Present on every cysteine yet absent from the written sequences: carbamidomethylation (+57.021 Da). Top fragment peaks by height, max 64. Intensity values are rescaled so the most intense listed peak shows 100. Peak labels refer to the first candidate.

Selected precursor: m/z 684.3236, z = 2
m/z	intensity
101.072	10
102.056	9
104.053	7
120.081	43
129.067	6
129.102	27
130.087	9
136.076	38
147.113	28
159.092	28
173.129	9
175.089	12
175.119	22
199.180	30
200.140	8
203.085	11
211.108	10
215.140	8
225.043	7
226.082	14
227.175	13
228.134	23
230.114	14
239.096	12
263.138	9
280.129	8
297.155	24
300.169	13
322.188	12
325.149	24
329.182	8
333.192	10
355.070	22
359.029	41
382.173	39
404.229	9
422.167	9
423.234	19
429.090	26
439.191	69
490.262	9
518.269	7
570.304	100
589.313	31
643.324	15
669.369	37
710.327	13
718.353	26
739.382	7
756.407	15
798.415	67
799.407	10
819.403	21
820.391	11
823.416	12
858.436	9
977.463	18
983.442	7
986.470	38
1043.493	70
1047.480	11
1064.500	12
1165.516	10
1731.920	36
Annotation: y1 +R = 175.119; y2 +F = 322.188; y3 +T = 423.234; y4 +F = 570.304; y5 +V = 669.369; y6 +E = 798.415; y8 +GM = 986.470; y9 +G = 1043.493; b2 +(pyro)-QN = 226.082; b3 +V = 325.149; b4 +G = 382.173; b5 +G = 439.191; b5-NH3 = 422.167; a3 = 297.155; Q immonium = 101.072; E immonium = 102.056; M immonium = 104.053; F immonium = 120.081
First choice: (pyro)-QNVGGMEVFTFR
Conf.: high, 99%
Calculated monoisotopic mass: 1366.6340 Da; Mass error: -1.0 ppm; Share of listed intensity explained: 46%; Cleavages seen: 10 of 11; Source protein: COP-coated vesicle membrane protein erv25, putative (Tb10.70.0120, Q38AU2); Species: Trypanosoma brucei; Order not fixed by the main ion series: Q1-N2

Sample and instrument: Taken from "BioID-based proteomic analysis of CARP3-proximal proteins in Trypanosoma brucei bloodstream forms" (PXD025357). The sample was sourced from Trypanosoma brucei. Sample conditions: material: cells; time: bloodstream form. The proteins had been digested by trypsin. Instrument for these spectra: Q Exactive. Where isotope peaks gave a fragment's charge, it was converted to its singly charged m/z.